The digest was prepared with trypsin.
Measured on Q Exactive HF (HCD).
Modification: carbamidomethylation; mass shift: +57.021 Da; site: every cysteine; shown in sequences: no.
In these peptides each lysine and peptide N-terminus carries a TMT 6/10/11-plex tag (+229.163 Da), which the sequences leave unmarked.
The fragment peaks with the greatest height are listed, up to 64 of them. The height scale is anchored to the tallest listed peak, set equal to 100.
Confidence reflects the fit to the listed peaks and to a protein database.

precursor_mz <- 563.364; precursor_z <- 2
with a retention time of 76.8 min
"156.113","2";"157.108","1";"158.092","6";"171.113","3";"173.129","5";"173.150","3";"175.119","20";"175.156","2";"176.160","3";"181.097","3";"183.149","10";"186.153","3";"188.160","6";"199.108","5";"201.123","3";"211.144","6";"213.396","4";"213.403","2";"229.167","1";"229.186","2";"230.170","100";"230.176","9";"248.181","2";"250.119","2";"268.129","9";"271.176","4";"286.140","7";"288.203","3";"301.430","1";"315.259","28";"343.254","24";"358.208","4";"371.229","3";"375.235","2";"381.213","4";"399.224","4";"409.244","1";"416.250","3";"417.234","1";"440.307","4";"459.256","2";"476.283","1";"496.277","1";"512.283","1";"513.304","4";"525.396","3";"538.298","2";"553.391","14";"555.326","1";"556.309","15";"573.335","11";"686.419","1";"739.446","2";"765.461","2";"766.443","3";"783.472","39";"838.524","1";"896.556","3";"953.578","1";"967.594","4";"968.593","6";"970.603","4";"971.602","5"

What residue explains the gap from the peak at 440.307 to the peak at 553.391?
The gap comes to 113.084. The residue that fits is leucine or isoleucine (L/I), residue mass 113.084.

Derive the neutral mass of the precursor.
Result 1124.713 Da; calc: (m/z − 1.00728) × 2.

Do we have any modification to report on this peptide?
Modifications to report: none.

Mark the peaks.
175.119 y1 +R | 288.203 y2 +L | 375.235 y3 +S | 476.283 y4 +T | 573.335 y5 +P | 686.419 y6 +I | 783.472 y7 +P | 343.254 b1 +I | 440.307 b2 +P | 553.391 b3 +I | 838.524 b6 +PTS | 157.108 y1-H2O | 158.092 y1-NH3 | 271.176 y2-NH3 | 358.208 y3-NH3 | 459.256 y4-NH3 | 555.326 y5-H2O | 556.309 y5-NH3 | 765.461 y7-H2O | 766.443 y7-NH3 | 315.259 a1 | 525.396 a3 | 171.113 int PT-CO | 173.129 int SL-CO | 181.097 int PT-H2O | 183.149 int PI-CO | 199.108 int PT | 201.123 int SL | 211.144 int PI | 268.129 int PTS-H2O | 286.140 int PTS | 399.224 int IPTS | 409.244 int PIPT | 496.277 int PIPTS | 230.170 intact tag

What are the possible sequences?
IPIPTSLR
Confidence: 0.99

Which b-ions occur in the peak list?
b1, b2, b3 and b6.

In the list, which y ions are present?
y1, y2, y3, y4, y5, y6 and y7.

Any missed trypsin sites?
No, none.

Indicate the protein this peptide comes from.
Large ribosomal subunit protein uL14m (Mrpl14, Q9D1I6), residues 121 to 128.